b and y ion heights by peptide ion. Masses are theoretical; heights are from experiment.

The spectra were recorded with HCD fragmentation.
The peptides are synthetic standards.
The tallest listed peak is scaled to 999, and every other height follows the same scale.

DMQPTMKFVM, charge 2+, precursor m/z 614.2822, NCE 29
150.0583 455 y1
247.0747 356 b2
249.1267 112 y2
375.1333 313 b3
396.1952 16 y3
416.6882 18 b7^2
427.2191 93 y7^2
472.1860 7 b4
490.2224 31 b8^2
491.2484 21 y8^2
524.2901 88 y4
539.7567 19 b9^2
573.2337 10 b5
655.3306 52 y5
704.2742 35 b6
756.3783 38 y6
832.3692 51 b7
853.4310 999 y7
979.4376 243 b8
981.4896 17 y8
1078.5060 140 b9

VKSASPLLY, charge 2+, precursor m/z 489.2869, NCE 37
182.0812 999 y1
228.1707 99 b2
237.1396 7 b5^2
285.6659 183 b6^2
295.1652 262 y2
315.2027 39 b3
342.2080 2 b7^2
386.2398 29 b4
408.2493 4 y3
473.2718 171 b5
505.3021 21 y4
570.3246 80 b6
592.3341 3 y5
683.4086 246 b7
796.4927 32 b8
878.4982 7 y8

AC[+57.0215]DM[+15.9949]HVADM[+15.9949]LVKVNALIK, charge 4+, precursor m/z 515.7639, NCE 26
147.1128 140 y1
232.0750 168 b2
260.1969 54 y2
316.1018 44 b5^2
347.1020 54 b3
365.6360 43 b6^2
393.2658 21 y7^2
442.8000 22 y8^2
458.6680 18 b8^2
522.9727 60 y14^3
532.1857 60 b9^2
558.3610 31 y5
563.2582 17 b15^3
571.9845 221 y15^3
572.8597 61 y10^2
588.7277 13 b10^2
610.3268 999 y16^3
630.3732 49 y11^2
631.1963 56 b5
657.4294 68 y6
663.6704 989 y17^3
665.8918 369 y12^2
715.4260 98 y13^2
783.9554 42 y14^2
785.5244 86 y7
844.3837 44 b15^2
884.5928 15 y8

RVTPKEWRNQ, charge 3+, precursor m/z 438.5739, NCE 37
147.0764 154 y1
256.1768 224 b2
261.1194 45 y2
356.2110 77 b6^2
357.2245 999 b3
417.2205 115 y3
454.2773 25 b4
582.3722 146 b5
584.3227 49 b9^2
603.2997 589 y4
711.4148 40 b6
732.3423 552 y5
860.4373 108 y6
957.4901 27 y7

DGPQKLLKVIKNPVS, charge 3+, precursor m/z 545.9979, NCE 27
106.0499 783 y1
173.0557 136 b2
205.1183 123 y2
302.1711 427 y3
320.1767 85 b6^2
376.7187 111 b7^2
378.7343 158 y7^2
398.1670 110 b4
416.2140 219 y4
440.7662 460 b8^2
442.7818 371 y8^2
490.3004 999 b9^2
526.2620 153 b5
544.3090 382 y5
546.8424 521 b10^2
555.8659 77 y10^2
610.8899 403 b11^2
619.9134 129 y11^2
639.3461 453 b6
657.3930 782 y6
667.9114 749 b12^2
683.9427 73 y12^2
716.4377 299 b13^2
732.4691 276 y13^2
752.4301 907 b7
756.4614 701 y7
765.9719 522 b14^2
880.5251 206 b8
884.5564 213 y8

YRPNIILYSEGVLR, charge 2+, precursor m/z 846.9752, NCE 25
175.1190 431 y1
288.2030 80 y2
320.1717 682 b2
444.2929 560 y4
653.8431 71 b11^2
687.3930 183 y12^2
823.4308 91 y7
936.5149 115 y8
1049.5990 160 y9
1120.6150 80 b9
1249.6576 396 b10
1276.7260 97 y11
1306.6790 68 b11
1373.7787 999 y12
1405.7474 116 b12
1518.8315 190 b13